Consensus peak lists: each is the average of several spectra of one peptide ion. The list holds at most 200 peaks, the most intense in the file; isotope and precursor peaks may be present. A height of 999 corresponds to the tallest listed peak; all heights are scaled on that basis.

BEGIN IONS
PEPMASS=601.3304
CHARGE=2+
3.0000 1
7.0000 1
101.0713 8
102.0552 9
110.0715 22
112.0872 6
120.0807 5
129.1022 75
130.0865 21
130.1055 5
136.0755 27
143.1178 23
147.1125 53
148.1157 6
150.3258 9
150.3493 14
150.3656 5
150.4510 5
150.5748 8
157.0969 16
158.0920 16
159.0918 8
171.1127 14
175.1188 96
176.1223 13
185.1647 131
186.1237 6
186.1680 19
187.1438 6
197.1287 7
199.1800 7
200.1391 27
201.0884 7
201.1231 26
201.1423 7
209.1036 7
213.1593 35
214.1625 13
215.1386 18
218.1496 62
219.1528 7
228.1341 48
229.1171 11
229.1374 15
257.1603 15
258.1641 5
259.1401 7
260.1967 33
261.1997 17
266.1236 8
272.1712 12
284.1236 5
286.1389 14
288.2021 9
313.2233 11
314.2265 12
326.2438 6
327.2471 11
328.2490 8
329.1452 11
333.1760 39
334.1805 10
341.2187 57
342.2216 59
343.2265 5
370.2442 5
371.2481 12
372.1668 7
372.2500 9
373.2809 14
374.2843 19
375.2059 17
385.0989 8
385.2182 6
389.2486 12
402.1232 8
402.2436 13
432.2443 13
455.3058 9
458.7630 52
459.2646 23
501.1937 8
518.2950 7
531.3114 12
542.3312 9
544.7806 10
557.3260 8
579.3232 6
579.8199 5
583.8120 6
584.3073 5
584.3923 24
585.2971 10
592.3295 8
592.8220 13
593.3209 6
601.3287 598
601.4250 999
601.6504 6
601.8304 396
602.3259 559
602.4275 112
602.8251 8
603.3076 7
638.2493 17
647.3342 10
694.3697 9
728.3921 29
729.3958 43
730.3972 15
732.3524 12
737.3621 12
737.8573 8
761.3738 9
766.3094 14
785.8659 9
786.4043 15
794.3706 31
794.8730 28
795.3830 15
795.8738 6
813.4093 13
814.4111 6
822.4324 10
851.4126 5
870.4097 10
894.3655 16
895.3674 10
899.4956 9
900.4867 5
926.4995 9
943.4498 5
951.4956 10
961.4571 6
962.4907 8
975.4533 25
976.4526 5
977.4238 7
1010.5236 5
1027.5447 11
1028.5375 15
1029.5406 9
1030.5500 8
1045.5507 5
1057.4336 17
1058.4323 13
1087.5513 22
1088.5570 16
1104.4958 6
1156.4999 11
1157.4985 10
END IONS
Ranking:
1. GVEIREELTR: very strong, 99%
Modified residues: none | Chemical formula: C50H88N16O18 | Explained intensity: 42% | Bonds covered: 7 of 9 | Source protein: Multifunctional CCA protein (cca, P06961) | Residues the ladder does not order: G1-V2, I4-R5
Ion assignments: E immonium = 102.0552; R-NH3 immonium = 112.0872; a2 = 129.1022; a2 M+1 = 130.1055; b2 = 157.0969; y1-NH3 = 158.0920; y1 = 175.1188; y1 M+1 = 176.1223; y2-NH3 = 259.1401; b3 = 286.1389; y3 = 389.2486; y7^2 = 458.7630; y7^2 M+1 = 459.2646; y4 = 518.2950; precursor-H2O^2 = 592.3295; precursor-NH3^2 = 592.8220; precursor-NH3^2 M+1 = 593.3209; precursor^2 = 601.3287; precursor^2 M+1 = 601.8304; precursor^2 M+2 = 602.3259; precursor^2 M+3 = 602.8251; y5 = 647.3342; y6-NH3 = 786.4043; b7 = 813.4093; b7 M+1 = 814.4111; y7-NH3 = 899.4956; y7-NH3 M+1 = 900.4867; b8 = 926.4995; b9-NH3 = 1010.5236; b9 = 1027.5447; y8-NH3 = 1028.5375; y8-NH3 M+1 = 1029.5406; y8-NH3 M+2 = 1030.5500

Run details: The sample comes from Escherichia coli. Fragmentation: HCD.